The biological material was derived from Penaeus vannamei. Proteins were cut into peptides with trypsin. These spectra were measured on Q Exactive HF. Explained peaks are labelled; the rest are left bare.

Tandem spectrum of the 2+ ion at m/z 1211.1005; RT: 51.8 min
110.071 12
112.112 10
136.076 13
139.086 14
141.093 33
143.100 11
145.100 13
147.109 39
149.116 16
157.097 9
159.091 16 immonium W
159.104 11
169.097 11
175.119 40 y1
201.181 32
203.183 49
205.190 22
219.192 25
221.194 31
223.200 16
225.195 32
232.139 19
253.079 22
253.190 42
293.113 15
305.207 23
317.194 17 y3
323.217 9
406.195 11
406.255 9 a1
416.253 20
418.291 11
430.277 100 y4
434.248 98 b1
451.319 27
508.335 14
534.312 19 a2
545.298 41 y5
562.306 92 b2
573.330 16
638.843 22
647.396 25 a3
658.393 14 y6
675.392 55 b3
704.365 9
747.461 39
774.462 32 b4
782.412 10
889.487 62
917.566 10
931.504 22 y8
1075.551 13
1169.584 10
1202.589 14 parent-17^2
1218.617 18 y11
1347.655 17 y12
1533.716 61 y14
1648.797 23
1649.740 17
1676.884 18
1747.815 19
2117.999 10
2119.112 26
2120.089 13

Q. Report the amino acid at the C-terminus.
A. R (arginine).

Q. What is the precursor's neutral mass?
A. From (m/z − 1.00728) × 2 we get 2420.186 Da.

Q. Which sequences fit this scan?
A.
1. (itraq8)-EQIVNGEEGTESWLDIAAR - 0.90

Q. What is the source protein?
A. Putative peroxisomal N(1)-acetyl-spermine/spermidine oxidase-like isoform X1 (C7M84_021663, A0A423U8D3), residues 192 to 210.

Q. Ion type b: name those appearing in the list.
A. b1, b2, b3 and b4.

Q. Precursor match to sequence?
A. Calculation gives m/z 1211.1136, hence an error of -10.8 ppm.

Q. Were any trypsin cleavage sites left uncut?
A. Zero.